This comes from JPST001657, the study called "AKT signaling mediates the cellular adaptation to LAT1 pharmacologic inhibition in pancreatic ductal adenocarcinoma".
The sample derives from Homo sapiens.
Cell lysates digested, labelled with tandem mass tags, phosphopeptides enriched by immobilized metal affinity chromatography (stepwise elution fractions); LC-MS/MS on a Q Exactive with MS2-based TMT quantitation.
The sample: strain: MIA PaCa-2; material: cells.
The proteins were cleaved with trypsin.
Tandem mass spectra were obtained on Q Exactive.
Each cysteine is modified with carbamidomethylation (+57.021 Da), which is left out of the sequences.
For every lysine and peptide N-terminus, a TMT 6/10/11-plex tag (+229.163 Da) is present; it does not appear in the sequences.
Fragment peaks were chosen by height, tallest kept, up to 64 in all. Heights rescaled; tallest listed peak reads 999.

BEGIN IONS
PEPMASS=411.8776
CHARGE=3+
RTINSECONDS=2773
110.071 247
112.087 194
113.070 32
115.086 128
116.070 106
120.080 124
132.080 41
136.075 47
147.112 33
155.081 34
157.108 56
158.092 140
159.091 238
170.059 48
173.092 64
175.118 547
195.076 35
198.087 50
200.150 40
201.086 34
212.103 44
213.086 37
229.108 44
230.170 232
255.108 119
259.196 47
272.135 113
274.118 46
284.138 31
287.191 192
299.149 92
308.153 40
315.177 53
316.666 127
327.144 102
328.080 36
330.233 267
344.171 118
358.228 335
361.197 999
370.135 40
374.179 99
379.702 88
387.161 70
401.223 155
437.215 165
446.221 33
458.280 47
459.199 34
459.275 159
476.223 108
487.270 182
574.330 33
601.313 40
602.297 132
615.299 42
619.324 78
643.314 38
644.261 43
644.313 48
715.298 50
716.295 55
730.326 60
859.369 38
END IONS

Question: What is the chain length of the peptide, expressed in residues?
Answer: The peptide has 8 residues.

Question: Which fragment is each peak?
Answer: [(112.087, "R-NH3 immonium"), (157.108, "y1-H2O"), (158.092, "y1-NH3"), (159.091, "W immonium"), (173.092, "int(AE-CO)"), (175.118, "y1"), (201.086, "int(AE)"), (230.170, "cleaved tag"), (259.196, "a1"), (272.135, "int(DR)"), (287.191, "b1"), (308.153, "y4-NH3++"), (316.666, "y4++"), (330.233, "a2"), (344.171, "y2-NH3"), (358.228, "b2"), (361.197, "y2"), (374.179, "y5++"), (379.702, "b5++"), (387.161, "int(DRD)"), (437.215, "b6++"), (459.199, "y3-NH3"), (459.275, "a3"), (476.223, "y3"), (487.270, "b3"), (602.297, "b4"), (615.299, "y4-NH3"), (730.326, "y5-NH3"), (859.369, "y6-NH3")]

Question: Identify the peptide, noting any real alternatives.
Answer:
1. GAEDRDWR (99%)

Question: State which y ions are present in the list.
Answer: y1, y2, y3, y4 and y5.

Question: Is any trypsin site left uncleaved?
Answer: 1 altogether: after R5.

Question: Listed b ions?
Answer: b1, b2, b3, b4, b5 and b6.